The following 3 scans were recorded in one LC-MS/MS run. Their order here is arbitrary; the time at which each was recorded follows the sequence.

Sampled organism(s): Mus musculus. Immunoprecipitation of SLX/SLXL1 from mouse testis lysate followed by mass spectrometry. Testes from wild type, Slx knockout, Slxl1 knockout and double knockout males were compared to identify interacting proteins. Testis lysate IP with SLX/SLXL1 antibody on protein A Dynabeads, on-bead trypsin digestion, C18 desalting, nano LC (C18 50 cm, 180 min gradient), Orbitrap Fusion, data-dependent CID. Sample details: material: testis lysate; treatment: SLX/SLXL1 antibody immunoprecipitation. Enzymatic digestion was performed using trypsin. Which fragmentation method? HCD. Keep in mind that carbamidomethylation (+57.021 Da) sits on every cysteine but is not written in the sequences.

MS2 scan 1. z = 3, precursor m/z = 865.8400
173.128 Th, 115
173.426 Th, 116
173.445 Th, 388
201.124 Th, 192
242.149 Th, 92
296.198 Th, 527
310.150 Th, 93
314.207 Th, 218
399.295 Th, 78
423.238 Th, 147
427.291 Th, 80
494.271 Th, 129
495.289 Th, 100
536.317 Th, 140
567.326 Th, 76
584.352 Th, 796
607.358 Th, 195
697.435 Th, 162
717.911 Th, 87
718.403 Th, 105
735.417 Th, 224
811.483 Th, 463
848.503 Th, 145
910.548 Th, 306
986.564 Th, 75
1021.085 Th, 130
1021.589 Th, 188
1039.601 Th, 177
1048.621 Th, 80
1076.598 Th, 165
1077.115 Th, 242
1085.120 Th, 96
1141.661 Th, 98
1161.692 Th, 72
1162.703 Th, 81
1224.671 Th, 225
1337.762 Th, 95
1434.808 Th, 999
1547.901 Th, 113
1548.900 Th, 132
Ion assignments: 584.352 (y5), 697.435 (y6 +L), 811.483 (y7 +N), 910.548 (y8 +V), 1039.601 (y9 +E), 1224.671 (y11 +GQ), 1337.762 (y12 +L), 1434.808 (y13 +P), 717.911 (y13^2), 1547.901 (y14 +L), 1021.085 (y19^2), 1085.120 (y20^2 +Q), 1141.661 (y21^2 +L), 201.124 (b2 +LS), 314.207 (b3 +I), 427.291 (b4 +L), 1048.621 (b10), 1161.692 (b11 +L), 567.326 (y5-NH3), 1021.589 (y9-H2O), 1076.598 (y20-NH3^2), 296.198 (b3-H2O), 173.128 (a2), 399.295 (a4), 242.149 (LQ internal), 310.150 (TAH internal), 423.238 (LTAH internal), 1162.703 (b11 iso1), 1548.900 (y14 iso1)
Best candidate: LSILQALTAHLPLGQEVNLPQLAR
Conf.: 0.99
Could also be: nothing close
Eluted at 140.1 min

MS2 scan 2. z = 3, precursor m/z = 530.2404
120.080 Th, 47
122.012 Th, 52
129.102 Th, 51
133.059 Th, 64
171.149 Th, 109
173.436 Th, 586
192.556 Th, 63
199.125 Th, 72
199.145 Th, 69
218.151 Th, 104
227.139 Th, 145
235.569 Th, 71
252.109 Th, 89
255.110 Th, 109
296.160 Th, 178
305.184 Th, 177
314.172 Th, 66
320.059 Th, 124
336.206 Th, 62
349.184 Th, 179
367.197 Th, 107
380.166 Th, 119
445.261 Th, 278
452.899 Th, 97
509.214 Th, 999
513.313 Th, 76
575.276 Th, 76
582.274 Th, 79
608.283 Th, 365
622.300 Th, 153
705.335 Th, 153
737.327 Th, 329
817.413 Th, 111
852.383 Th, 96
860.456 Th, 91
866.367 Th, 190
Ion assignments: 349.184 (y3 +SSR), 608.283 (y5 +VC), 737.327 (y6 +E), 866.367 (y7 +E), 252.109 (b2 +HN), 380.166 (b3 +Q), 509.214 (b4 +E), 255.110 (b4^2), 622.300 (b5 +L), 852.383 (b7 +TE), 705.335 (b6-H2O)
Best candidate: HNQELTEEVCSSR
Conf.: 0.99
Could also be: nothing close
Eluted at 41.4 min

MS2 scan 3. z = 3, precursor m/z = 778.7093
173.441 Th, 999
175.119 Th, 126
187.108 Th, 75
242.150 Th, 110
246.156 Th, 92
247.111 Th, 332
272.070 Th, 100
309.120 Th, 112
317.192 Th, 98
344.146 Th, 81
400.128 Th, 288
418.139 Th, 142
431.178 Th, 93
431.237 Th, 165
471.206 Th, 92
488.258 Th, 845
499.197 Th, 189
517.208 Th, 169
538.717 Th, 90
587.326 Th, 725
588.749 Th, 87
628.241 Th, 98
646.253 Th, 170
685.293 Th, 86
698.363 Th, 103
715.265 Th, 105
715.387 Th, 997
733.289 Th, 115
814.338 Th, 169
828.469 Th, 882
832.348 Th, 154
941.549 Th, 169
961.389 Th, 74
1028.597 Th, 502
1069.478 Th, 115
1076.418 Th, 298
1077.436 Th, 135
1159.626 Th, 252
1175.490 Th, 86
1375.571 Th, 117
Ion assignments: 175.119 (y1 +R), 246.156 (y2 +A), 317.192 (y3 +A), 431.237 (y4 +N), 488.258 (y5 +G), 587.326 (y6 +V), 715.387 (y7 +Q), 828.469 (y8 +L), 941.549 (y9 +L), 1028.597 (y10 +S), 1159.626 (y11 +M), 418.139 (b3 +ECQ), 517.208 (b4 +V), 646.253 (b5 +E), 733.289 (b6 +S), 832.348 (b7 +V), 961.389 (b8 +E), 1076.418 (b9 +D), 1175.490 (b10 +V), 698.363 (y7-NH3), 272.070 (b2-H2O), 400.128 (b3-H2O), 499.197 (b4-H2O), 628.241 (b5-H2O), 715.265 (b6-H2O), 814.338 (b7-H2O), 187.108 (SV internal), 242.150 (LQ internal), 344.146 (VED internal), 431.178 (SVED internal)
Best candidate: ECQVESVEDVMSLLQVGNAAR
Conf.: 0.99
Could also be: nothing close
Eluted at 139.5 min